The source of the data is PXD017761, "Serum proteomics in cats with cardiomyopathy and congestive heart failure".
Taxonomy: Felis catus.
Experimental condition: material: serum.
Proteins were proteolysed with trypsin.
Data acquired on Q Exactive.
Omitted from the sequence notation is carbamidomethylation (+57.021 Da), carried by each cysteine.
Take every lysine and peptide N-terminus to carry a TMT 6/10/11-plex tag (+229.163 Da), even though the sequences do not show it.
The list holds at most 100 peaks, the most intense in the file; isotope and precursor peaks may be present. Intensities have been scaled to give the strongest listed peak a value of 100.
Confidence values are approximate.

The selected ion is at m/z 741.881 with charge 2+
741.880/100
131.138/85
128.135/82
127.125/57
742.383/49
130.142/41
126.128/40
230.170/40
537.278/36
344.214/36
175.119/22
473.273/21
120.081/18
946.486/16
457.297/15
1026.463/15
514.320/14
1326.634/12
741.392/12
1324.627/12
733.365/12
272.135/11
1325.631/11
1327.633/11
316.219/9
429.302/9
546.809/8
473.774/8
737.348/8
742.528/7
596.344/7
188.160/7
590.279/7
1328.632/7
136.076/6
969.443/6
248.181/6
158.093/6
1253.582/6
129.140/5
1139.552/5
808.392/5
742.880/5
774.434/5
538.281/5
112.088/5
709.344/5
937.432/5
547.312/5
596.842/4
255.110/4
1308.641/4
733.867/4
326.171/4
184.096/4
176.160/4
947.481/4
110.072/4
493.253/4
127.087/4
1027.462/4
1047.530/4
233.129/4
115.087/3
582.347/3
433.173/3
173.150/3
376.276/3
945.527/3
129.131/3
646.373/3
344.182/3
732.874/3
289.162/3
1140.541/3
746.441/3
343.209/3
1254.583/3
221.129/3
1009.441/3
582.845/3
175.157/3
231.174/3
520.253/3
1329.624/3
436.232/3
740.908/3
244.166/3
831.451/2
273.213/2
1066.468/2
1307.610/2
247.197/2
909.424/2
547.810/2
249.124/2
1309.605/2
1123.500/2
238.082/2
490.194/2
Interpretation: NLGPYGDTFNR [high, 99%]
Modified residues: only the fixed ones
Molecular formula: C63[13C]4H100N17[15N]O20
Explained intensity: 74%
Cleavages seen: 9 of 10
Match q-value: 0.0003
Protein: Apolipoprotein A-IV (APOA4, M3W955)
Species: Felis catus
Neutral mass: 1481.747 Da
Residues the ladder does not order: P4-Y5
Matched peaks:
mz,ion
741.880,prec(2+)
131.138,reporter ion
128.135,reporter ion
127.125,reporter ion
742.383,prec(2+)+i
130.142,reporter ion
126.128,reporter ion
230.170,cleaved tag
537.278,y4
344.214,b1
175.119,y1
120.081,immonium F
946.486,b7
457.297,b2
1026.463,y9
514.320,b3
733.365,prec-17(2+)
272.135,y2-17
316.219,a1
429.302,a2
136.076,immonium Y
969.443,y8
158.093,y1-17
129.140,reporter ion
1139.552,y10
742.880,prec(2+)+2i
774.434,b5
538.281,y4+i
112.088,immonium R-17
1308.641,b10
733.867,prec-17(2+)+i
1027.462,y9+i
1047.530,b8
433.173,int(PYGD)
129.131,reporter ion
732.874,prec-18(2+)
289.162,y2
746.441,a5
221.129,int(TF-28)
1009.441,y9-17
231.174,cleaved tag+i
520.253,y4-17
436.232,y3
831.451,b6
249.124,int(TF)